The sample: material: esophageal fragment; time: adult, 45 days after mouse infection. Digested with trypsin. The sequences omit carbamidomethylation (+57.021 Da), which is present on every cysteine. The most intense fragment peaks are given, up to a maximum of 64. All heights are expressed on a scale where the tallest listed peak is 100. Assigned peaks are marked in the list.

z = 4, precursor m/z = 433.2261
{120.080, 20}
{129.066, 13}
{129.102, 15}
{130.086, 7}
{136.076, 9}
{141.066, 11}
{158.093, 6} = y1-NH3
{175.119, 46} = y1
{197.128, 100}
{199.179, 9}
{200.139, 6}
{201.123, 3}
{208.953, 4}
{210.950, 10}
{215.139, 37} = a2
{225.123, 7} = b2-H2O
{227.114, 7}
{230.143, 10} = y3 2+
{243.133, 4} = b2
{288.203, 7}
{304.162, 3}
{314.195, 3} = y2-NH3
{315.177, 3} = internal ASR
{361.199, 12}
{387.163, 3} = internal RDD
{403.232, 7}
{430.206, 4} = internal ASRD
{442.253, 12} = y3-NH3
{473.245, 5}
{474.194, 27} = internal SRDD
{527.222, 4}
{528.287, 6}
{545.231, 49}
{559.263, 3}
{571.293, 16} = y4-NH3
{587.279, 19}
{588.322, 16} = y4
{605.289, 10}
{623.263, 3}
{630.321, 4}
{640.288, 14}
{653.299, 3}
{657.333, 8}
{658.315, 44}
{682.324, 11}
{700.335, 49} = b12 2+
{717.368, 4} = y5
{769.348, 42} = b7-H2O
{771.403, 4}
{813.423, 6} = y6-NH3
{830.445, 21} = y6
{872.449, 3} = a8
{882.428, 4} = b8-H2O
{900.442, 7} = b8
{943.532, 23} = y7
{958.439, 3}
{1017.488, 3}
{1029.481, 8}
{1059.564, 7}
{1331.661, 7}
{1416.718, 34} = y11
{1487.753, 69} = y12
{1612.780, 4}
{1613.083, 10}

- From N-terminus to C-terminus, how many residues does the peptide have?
  Its length is 14 residues.

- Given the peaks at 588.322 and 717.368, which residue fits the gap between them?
  The observed gap, 129.046, agrees with the residue mass of glutamate (E), 129.043.

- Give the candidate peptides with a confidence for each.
  ELASRDDLLEEQRR (prob. 99%)

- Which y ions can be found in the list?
  y1, y3, y4, y5, y6, y7, y11 and y12.

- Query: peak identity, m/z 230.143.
  It is y3 2+ at m/z 230.143: the last 3 residues (QRR), charge 2+.

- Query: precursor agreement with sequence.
  A theoretical m/z of 433.2261 puts the error at -0.1 ppm.